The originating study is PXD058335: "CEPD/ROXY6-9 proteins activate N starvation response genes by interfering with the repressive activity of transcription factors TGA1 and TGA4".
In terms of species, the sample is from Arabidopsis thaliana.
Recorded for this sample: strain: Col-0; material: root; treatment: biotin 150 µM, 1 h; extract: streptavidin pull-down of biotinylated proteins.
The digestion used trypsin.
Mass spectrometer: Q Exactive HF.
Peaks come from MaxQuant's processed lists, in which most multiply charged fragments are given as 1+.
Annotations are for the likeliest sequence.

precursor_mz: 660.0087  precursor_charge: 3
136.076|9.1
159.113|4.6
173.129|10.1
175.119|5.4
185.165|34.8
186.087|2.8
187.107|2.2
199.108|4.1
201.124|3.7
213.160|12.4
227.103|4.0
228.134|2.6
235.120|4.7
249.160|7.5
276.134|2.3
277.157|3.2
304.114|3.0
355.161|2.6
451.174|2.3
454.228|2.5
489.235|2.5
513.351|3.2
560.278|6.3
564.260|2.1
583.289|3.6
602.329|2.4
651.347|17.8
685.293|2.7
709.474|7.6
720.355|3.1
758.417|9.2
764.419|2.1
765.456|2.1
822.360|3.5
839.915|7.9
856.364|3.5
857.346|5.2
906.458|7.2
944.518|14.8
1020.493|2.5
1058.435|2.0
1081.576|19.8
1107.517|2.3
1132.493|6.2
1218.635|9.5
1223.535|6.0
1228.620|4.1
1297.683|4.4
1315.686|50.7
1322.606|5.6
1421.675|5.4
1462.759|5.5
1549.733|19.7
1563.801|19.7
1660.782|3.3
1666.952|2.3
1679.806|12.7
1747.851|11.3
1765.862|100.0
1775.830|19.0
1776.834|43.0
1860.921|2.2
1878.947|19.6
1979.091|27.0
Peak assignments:
  159.113 int(SV-28)
  173.129 int(LS-28)
  175.119 y1
  185.165 a2
  186.087 int(NA)
  187.107 int(SV)
  201.124 int(LS)
  213.160 b2
  235.120 int(PH)
  304.114 int(SDT)
  560.278 y15^3+
  602.329 y5
  758.417 y7
  839.915 y15^2+
  944.518 y9
  1081.576 y10
  1218.635 y11
  1297.683 y12-18
  1315.686 y12
  1462.759 y13
  1563.801 y14
  1747.851 y16-18
  1765.862 y16
  1860.921 y17-18
  1878.947 y17
Peptide call: VLSDTFPHHSVVGIENAR (99%)
Mods: none
Formula: C87H136N26O27
Theoretical neutral mass: 1977.0068 Da
Precursor neutral mass: 1977.004 Da
Order not shown by the fragments: S10-V11, V12-G13, I14-A17